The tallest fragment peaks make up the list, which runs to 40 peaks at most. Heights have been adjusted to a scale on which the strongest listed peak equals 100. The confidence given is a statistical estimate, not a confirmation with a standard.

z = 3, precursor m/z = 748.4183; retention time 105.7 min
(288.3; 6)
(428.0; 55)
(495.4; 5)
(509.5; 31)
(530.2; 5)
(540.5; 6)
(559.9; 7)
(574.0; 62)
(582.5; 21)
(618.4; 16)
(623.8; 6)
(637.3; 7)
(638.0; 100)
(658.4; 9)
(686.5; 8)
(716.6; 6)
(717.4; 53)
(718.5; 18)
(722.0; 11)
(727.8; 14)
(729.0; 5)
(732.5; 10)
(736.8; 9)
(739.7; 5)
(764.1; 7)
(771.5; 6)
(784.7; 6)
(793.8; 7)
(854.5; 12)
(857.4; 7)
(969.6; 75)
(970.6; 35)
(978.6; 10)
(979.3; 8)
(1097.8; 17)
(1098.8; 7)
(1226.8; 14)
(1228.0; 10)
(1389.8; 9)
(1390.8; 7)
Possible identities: {"(tmt)-FVAAVHYEQPTIQIELR": "99%"}
Theoretical neutral mass: 2242.2313 Da | Precursor error: +0.8 ppm | Explained intensity: 84% | Bond coverage: 10 of 16 | Protein match: Tumor-associated calcium signal transducer 2 (TACSTD2, P09758) | Protein positions: 190-206 | Organism: Homo sapiens | Observed mass: 2242.233 Da | Order not fixed by the main ion series: F1-A4, P10-T11, I14-E15, L16-R17
Fragment matches: 288.3 -> y(2), 428.0 -> b(6)++, 509.5 -> b(7)++, 540.5 -> y(9)-H2O++, 574.0 -> b(8)++, 618.4 -> b(4), 638.0 -> b(9)++, 658.4 -> y(5), 717.4 -> b(5), 718.5 -> b(5) M+1, 727.8 -> b(11)-H2O++, 736.8 -> b(11)++, 764.1 -> y(12)++, 771.5 -> y(6), 784.7 -> b(12)-H2O++, 854.5 -> b(6), 857.4 -> b(13)++, 969.6 -> y(8), 970.6 -> y(8) M+1, 978.6 -> b(15)++, 1097.8 -> y(9), 1098.8 -> y(9) M+1, 1226.8 -> y(10), 1228.0 -> y(10) M+1, 1389.8 -> y(11), 1390.8 -> y(11) M+1

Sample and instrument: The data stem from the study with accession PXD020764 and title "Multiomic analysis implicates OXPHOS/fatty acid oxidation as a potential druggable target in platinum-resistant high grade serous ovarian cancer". Material from Homo sapiens was analysed. The sample: material: cells; health: high grade serous ovarian cancer; extract: acetyl-lysine peptide enrichment (acetylome); multiplexed conditions: cell line pairs (platinum-sensitive and resistant), carboplatin 8 h, 24 h or vehicle, plus bridge channel. The digesting enzyme was trypsin. Mass spectrometer: Orbitrap Fusion. Fragmentation method: CID. Fragment m/z values are accurate only to about 0.5.